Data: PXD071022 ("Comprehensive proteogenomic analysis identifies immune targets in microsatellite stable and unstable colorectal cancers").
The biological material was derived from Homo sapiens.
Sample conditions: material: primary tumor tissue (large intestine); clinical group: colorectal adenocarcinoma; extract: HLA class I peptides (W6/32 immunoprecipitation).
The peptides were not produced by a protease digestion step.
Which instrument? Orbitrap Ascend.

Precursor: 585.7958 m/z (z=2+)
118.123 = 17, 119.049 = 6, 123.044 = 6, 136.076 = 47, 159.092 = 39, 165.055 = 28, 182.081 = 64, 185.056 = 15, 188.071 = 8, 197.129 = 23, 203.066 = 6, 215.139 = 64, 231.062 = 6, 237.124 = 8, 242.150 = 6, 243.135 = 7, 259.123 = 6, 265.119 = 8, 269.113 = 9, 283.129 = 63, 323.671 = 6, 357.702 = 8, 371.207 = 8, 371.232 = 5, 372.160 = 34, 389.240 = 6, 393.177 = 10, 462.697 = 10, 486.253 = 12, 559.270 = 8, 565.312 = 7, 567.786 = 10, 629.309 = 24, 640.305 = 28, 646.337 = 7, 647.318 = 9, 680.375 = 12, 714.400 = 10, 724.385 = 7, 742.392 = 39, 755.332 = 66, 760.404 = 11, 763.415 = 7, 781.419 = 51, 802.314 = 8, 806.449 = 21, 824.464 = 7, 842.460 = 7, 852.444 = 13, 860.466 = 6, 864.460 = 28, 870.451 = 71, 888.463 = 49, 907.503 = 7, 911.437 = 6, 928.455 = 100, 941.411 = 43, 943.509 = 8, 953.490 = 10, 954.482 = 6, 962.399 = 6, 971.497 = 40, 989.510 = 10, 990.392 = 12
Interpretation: EIM[Oxidation]TRIQTY (confidence 99%)
Modified residues: oxidation on M3
Formula: C50H83N13O17S
Cleavages seen: 7 of 8
From protein: Interferon-induced helicase C domain-containing protein 1 (IFIH1, Q9BYX4)
Position in protein: 556-564
Organism: Homo sapiens
Order not fixed by the main ion series: E1-I2
Interpreted peaks: 182.081: y1, 283.129: y2, 680.375: y5, 781.419: y6, 928.455: y7, 243.135: b2, 647.318: b5, 760.404: b6, 888.463: b7, 989.510: b8, 265.119: y2-H2O, 393.177: y3-H2O, 763.415: y6-H2O, 864.460: y7-CH4SO, 911.437: y7-NH3, 372.160: b3-H2O, 629.309: b5-H2O, 742.392: b6-H2O, 824.464: b7-CH4SO, 870.451: b7-H2O, 971.497: b8-H2O, 486.253: b8-H2O 2+, 215.139: a2, 860.466: a7, 242.150: int IQ, 136.076: Y immonium
Probably mixed in: DDWDNRTSY (2+, m/z 586.24): 231.062: b2, 269.113: y2, 640.305: y5, 755.332: y6, 802.314: b6, 941.411: y7, 990.392: b8